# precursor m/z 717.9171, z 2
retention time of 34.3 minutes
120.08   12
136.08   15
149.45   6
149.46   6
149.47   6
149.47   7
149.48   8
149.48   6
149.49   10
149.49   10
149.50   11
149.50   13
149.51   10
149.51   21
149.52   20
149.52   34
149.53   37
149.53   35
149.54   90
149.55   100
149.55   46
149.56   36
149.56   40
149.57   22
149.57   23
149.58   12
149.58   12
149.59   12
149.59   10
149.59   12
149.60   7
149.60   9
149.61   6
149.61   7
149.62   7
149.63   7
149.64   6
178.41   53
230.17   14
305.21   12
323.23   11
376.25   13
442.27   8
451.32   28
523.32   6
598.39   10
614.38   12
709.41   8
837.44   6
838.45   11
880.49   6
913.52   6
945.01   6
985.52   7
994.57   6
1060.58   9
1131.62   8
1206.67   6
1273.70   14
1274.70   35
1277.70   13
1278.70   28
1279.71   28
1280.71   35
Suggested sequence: [TMTpro]-AFNAEFK[TMTpro] [0.50]
Interpreted peaks: {"120.08": "F immonium", "305.21": "intact tag", "376.25": "b1", "451.32": "y1", "523.32": "b2", "598.39": "y2", "709.41": "precursor-17^2", "837.44": "b5"}

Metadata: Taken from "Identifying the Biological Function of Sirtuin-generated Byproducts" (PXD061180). Source organism: Homo sapiens. Sample details: strain: HCT116; material: cell lysate; extract: soluble fraction after 48-58 °C heat gradient; multiplexed treatments: water control, O-acetyl-ADP-ribose, ADP-ribose, nicotinamide, NAD, AMP (1 mM each). Proteins were subjected to digestion with trypsin. Data were collected with HCD fragmentation on Orbitrap Fusion Lumos.